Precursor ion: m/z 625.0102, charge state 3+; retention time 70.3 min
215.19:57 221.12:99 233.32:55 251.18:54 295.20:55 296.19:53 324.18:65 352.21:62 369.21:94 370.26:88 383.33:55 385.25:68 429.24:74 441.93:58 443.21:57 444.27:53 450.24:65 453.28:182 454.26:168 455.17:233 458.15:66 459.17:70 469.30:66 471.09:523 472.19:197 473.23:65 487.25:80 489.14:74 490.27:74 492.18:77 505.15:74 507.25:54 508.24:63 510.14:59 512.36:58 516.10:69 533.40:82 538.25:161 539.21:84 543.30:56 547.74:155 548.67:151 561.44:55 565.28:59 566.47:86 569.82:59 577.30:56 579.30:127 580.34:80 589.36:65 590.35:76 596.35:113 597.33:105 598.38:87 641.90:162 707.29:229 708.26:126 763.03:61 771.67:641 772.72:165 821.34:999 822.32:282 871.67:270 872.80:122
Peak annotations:
471.09,y8++
707.29,y12++
771.67,y13++
821.34,y14++
547.74,y14+++
871.67,y15++
443.21,b4-H2O
Proposed peptide: MTVEMENPLILLVDKK 0.90
Formula: C83H145N19O25S2
Bond coverage: 5 of 15
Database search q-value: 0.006
Observed mass: 1872.009 Da

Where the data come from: Peptides were generated by digestion with trypsin. Instrument | LTQ Orbitrap XL ETD. Low-resolution MS/MS; allow 0.5 m/z on fragment masses.